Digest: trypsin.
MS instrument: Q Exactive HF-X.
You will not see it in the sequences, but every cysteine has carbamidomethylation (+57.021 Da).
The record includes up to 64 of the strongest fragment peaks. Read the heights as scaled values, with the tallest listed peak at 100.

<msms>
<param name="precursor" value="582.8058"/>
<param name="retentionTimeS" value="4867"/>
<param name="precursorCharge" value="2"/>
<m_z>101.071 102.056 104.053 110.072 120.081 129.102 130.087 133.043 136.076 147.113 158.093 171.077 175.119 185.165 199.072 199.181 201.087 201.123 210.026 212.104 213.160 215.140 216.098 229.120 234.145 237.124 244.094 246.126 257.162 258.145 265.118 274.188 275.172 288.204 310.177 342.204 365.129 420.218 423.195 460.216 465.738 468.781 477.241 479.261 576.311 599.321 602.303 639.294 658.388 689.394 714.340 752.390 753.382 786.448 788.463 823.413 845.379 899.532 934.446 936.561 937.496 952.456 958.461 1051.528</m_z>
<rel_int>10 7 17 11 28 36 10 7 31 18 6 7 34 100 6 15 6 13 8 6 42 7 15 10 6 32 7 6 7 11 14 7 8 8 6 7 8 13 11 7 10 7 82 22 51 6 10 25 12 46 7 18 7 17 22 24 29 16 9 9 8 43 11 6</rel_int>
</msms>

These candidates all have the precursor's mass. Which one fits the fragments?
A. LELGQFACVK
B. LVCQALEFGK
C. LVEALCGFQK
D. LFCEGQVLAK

C (LVEALCGFQK).

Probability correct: 99%
Ions assigned: 101.071 immonium Q; 102.056 immonium E; 120.081 immonium F; 129.102 y1-H2O; 130.087 y1-NH3; 133.043 immonium C(cam); 147.113 y1; 185.165 a2; 213.160 b2; 257.162 y2-H2O; 258.145 y2-NH3; 275.172 y2; 342.204 b3; 365.129 internal-CGF; 479.261 y4; 639.294 y5; 823.413 y7; 934.446 y8-H2O; 952.456 y8; 1051.528 y9